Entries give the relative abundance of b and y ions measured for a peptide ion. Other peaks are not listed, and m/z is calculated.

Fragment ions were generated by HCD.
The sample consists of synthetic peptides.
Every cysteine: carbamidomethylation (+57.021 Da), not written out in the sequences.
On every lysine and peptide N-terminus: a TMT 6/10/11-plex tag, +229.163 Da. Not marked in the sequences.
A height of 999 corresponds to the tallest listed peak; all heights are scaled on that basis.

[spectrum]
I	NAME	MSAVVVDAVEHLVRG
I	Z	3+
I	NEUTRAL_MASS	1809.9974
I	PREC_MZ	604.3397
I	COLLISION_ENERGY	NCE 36
291.180;140 y5²⁺,
331.209;150 y3,
440.754;110 y8²⁺,
444.293;250 y4,
498.267;80 y9²⁺,
519.280;490 b3,
581.352;430 y5,
618.348;999 b4,
710.394;410 y6,
717.417;719 b5,
809.463;190 y7,
880.500;300 y8,
931.512;240 b7,
995.527;420 y9,
1002.549;120 b8,
1094.595;160 y10

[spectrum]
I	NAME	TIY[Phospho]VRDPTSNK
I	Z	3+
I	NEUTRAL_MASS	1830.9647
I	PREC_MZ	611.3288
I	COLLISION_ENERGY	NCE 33
331.218;50 b1,
376.276;80 y1,
388.229;70 y5²⁺,
444.302;20 b2,
471.754;100 b5²⁺,
490.319;50 y2,
529.268;999 b6²⁺,
573.327;30 y8²⁺,
577.351;90 y3,
628.318;30 b8²⁺,
678.398;30 y4,
687.332;30 b3,
694.842;40 y9²⁺,
728.855;40 b10²⁺,
751.384;70 y10²⁺,
775.451;460 y5,
786.400;20 b4,
890.478;40 y6

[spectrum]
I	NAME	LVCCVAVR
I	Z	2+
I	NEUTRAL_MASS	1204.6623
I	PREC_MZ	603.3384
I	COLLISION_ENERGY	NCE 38
175.119;999 y1,
274.187;80 y2,
343.254;529 b1,
345.224;100 y3,
442.323;340 b2,
444.293;80 y4,
602.353;300 b3,
762.384;430 b4,
764.354;260 y6,
861.452;230 b5,
863.423;340 y7,
932.490;260 b6

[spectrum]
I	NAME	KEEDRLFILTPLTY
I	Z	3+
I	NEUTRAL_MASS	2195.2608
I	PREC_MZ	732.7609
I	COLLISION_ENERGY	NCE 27
182.081;190 y1,
283.129;599 y2,
480.774;50 b4²⁺,
493.266;290 y4,
594.313;50 y5,
688.901;40 b7²⁺,
745.443;110 b8²⁺,
801.985;230 b9²⁺,
852.508;999 b10²⁺,
957.577;979 b12²⁺,
1008.101;150 b13²⁺

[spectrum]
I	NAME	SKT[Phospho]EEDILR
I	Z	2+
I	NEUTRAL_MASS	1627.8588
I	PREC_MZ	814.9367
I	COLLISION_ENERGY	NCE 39
175.119;729 y1,
288.203;110 y2,
317.202;80 b1,
401.287;999 y3,
516.314;220 y4,
614.797;40 b6²⁺,
645.357;360 y5,
674.460;80 b2,
774.399;160 y6

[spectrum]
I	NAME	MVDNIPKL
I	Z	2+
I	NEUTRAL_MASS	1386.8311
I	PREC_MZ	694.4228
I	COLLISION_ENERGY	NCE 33
361.211;300 b1,
460.279;190 b2,
489.360;30 y2,
575.306;569 b3,
586.413;999 y3,
628.875;240 b7²⁺,
689.349;320 b4,
699.497;100 y4,
802.433;450 b5,
813.540;310 y5,
899.486;20 b6,
928.567;150 y6,
1027.635;140 y7

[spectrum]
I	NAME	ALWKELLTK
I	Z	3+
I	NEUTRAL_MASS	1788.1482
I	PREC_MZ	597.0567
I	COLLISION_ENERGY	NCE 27
301.207;130 b1,
376.276;100 y1,
414.291;180 b2,
477.323;390 y2,
479.318;190 b4²⁺,
543.839;360 b5²⁺,
590.407;390 y3,
595.400;120 y6²⁺,
600.371;999 b3,
656.923;639 b7²⁺,
688.439;280 y7²⁺,
703.492;210 y4,
707.447;210 b8²⁺,
744.981;280 y8²⁺

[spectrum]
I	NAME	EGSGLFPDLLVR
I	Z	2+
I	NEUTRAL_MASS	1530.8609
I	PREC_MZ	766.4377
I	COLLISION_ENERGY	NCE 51
175.119;999 y1,
274.187;140 y2,
359.213;340 b1,
387.271;80 y3,
416.234;180 b2,
500.355;460 y4,
503.266;310 b3,
560.288;949 b4,
615.382;20 y5,
673.372;589 b5,
712.435;40 y6,
820.440;170 b6,
1032.520;100 b8

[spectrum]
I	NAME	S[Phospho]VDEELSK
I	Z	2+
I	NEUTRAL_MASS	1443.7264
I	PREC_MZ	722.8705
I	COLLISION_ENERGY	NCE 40
376.276;749 y1,
397.169;380 b1,
463.308;999 y2,
576.392;639 y3,
611.264;140 b3,
705.434;320 y4,
740.307;40 b4,
834.477;490 y5,
869.349;60 b5,
949.504;280 y6,
982.433;20 b6,
1048.572;140 y7

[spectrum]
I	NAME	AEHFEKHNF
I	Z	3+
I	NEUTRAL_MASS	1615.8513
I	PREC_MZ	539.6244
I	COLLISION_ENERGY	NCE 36
166.086;120 y1,
284.158;370 b3²⁺,
301.207;110 b1,
357.692;110 b4²⁺,
417.188;130 y3,
422.214;230 b5²⁺,
430.250;649 b2,
452.248;100 y5²⁺,
567.309;999 b3,
600.843;899 b6²⁺,
669.372;80 b7²⁺,
714.377;160 b4,
774.446;210 y4,
843.420;290 b5,
903.489;100 y5,
1050.557;80 y6

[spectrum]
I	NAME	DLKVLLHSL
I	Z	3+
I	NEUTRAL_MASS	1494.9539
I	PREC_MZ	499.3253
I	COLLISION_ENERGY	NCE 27
110.071;290 immonium H,
132.102;20 y1,
219.134;170 y2,
345.197;10 b1,
356.193;110 y3,
408.273;20 b3²⁺,
457.807;80 b4²⁺,
469.277;20 y4,
514.349;300 b5²⁺,
570.891;999 b6²⁺,
576.389;10 y8²⁺,
639.421;200 b7²⁺

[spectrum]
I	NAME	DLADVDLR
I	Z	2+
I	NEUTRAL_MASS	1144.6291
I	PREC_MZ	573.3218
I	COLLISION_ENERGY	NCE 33
175.119;90 y1,
288.203;999 y2,
345.197;70 b1,
458.281;50 b2,
502.298;100 y4,
529.318;50 b3,
644.345;260 b4,
688.362;20 y6,
743.414;40 b5,
801.446;40 y7,
858.441;659 b6,
971.525;20 b7

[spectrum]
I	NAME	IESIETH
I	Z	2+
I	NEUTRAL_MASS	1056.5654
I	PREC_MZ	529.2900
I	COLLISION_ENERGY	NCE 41
156.077;999 y1,
257.124;180 y2,
343.254;190 b1,
386.167;30 y3,
472.297;370 b2,
559.329;849 b3,
672.413;350 b4,
801.456;490 b5,
902.503;60 b6

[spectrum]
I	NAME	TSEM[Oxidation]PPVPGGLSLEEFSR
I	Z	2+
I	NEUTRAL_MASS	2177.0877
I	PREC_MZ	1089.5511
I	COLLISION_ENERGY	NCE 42
175.119;240 y1,
262.151;60 y2,
331.218;270 b1,
409.219;230 y3,
418.250;300 b2,
538.262;220 y4,
547.292;999 b3,
596.304;30 y11²⁺,
667.305;50 y5,
694.328;150 b4,
742.891;20 y14²⁺,
780.389;50 y6,
791.381;20 b5,
867.421;60 y7,
980.505;20 y8,
987.502;30 b7,
1037.526;30 y9,
1094.548;50 y10,
1191.600;310 y11,
1290.669;30 y12,
1387.722;70 y13,
1484.774;150 y14